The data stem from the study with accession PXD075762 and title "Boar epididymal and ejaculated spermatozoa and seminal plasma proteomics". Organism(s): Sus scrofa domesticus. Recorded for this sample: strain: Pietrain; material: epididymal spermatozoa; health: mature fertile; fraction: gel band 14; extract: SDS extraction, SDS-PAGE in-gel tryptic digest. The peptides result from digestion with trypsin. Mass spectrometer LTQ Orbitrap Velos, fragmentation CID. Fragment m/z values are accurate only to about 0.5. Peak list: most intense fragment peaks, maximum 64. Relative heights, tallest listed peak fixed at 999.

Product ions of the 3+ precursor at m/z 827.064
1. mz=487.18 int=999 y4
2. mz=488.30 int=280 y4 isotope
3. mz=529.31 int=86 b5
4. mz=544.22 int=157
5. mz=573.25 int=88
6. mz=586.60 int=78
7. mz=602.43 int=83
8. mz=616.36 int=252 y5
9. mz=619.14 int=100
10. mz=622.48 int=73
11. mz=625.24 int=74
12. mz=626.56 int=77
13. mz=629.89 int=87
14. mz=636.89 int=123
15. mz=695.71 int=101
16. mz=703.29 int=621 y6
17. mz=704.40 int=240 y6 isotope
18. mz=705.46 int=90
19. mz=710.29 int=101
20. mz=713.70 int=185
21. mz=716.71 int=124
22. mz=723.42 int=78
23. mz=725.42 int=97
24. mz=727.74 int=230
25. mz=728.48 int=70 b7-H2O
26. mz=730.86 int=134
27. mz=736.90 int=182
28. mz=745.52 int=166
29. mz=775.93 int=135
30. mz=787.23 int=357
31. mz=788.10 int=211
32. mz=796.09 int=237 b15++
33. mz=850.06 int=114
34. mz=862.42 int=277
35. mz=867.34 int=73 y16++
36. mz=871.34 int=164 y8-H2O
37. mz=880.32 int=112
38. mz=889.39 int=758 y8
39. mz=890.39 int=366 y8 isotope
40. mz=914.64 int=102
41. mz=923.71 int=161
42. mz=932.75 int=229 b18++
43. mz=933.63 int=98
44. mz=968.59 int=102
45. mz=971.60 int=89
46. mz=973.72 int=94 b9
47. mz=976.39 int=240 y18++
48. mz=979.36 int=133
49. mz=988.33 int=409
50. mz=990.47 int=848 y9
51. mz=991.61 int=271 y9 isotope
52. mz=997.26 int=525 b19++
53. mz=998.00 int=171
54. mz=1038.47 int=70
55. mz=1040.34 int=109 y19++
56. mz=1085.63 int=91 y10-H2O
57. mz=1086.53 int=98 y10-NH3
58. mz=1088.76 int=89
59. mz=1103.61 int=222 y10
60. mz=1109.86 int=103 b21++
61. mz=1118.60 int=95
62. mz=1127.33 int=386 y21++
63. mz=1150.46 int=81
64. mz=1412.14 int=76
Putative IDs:
* LISSQGC(+57.02)KVDNSSLTGESEPQSR (prob. 0.99)
Calculated monoisotopic mass: 2478.1656 Da
Matched intensity: 58%
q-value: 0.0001
Protein: Sodium/potassium-transporting ATPase subunit alpha (ATP1A4, A0A344X2S4)
Location: 214-236
Neutral mass: 2478.170 Da
Order not fixed by the main ion series: G6-C7, K8-V9, D10-S13, G16-E17, P20-Q21, S22-R23